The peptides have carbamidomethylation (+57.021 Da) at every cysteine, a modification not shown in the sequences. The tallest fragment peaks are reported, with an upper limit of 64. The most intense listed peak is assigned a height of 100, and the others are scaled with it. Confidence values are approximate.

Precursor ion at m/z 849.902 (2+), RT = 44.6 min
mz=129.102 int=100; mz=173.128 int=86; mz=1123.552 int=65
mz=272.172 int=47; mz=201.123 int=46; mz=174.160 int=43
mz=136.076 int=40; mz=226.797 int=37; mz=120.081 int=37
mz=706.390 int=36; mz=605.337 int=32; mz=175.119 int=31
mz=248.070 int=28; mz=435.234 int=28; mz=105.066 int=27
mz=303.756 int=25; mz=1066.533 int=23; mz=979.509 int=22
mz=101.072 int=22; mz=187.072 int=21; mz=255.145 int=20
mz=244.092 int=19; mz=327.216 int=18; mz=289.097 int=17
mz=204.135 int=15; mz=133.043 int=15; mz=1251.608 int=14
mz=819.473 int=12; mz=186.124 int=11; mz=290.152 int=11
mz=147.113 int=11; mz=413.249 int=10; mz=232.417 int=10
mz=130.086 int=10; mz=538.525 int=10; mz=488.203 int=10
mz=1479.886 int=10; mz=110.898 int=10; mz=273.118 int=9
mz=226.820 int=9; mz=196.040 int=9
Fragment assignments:
173.128 a2
1123.552 y10
272.172 y2
201.123 b2
136.076 immonium Y
706.390 y6
605.337 y5
175.119 y1
248.070 int(SC)
435.234 y3
1066.533 y9
979.509 y8
101.072 immonium Q
255.145 y2-NH3
289.097 int(CQ)
133.043 immonium C(cam)
1251.608 y11
819.473 y7
273.118 int(QGS)
Rank 1: TVSCQGSCLTGLYPR [confident, 99%]
Mods: only the fixed ones
Chemical formula: C70H115N21O24S2
Calculated mass: 1697.7865 Da
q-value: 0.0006
Source protein: DUF753 domain-containing protein (Dmel\CG13492, Q8MLU9)
Position in protein: 975-989
Species: Drosophila melanogaster
Observed mass: 1697.789 Da
Residues the ladder does not order: T1-V2, S3-C4, G11-L12

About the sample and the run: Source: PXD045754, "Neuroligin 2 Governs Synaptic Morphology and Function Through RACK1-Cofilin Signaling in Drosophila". Biological source: Drosophila melanogaster. The study asks how Drosophila Neuroligin 2 (DNlg2) controls F-actin assembly at the neuromuscular junction. Mass spectrometry was used to find DNlg2-interacting proteins. One experiment used GFP-Trap pull-down of EGFP-tagged DNlg2 against a GFP-only control. The other used GST pull-downs of the extracellular and intracellular DNlg2 fragments incubated with adult fly head lysate. Experimental condition: extract: affinity pull-down. Enzymatic digestion was performed using trypsin. Fragmentation was carried out by HCD, with Q Exactive as the instrument.